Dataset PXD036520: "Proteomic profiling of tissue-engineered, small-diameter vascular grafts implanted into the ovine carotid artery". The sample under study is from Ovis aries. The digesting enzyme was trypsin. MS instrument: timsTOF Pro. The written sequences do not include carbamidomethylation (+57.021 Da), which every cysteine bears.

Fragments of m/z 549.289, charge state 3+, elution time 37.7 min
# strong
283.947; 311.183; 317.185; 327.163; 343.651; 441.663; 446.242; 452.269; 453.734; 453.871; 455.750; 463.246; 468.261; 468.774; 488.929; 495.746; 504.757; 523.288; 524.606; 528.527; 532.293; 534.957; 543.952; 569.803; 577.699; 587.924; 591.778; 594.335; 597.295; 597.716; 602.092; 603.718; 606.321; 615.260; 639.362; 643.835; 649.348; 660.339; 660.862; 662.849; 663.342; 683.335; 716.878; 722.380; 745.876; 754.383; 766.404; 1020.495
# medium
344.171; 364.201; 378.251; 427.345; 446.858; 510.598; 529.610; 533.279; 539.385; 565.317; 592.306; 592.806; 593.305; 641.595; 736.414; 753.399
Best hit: GRFFLDRDGFLFR, 85% / GRFFIDRDGFLFR, 10%
Modified residues: none; Molecular formula: C78H112N22O18; Intensity explained: 27%; Bond coverage: 7 of 12; Precursor neutral mass: 1644.845 Da; Stretches of unproven order: G1-R2, G9-L11, F12-R13
Peak identities under the best match:
311.183	b5++
344.171	b3-NH3
455.750	y7++
495.746	b8-NH3++
504.757	y8-NH3++
532.293	FLDR internal
565.317	y4-NH3
569.803	y9++
597.295	b10-H2O++
639.362	y5
662.849	b11++
716.878	y11++
754.383	y6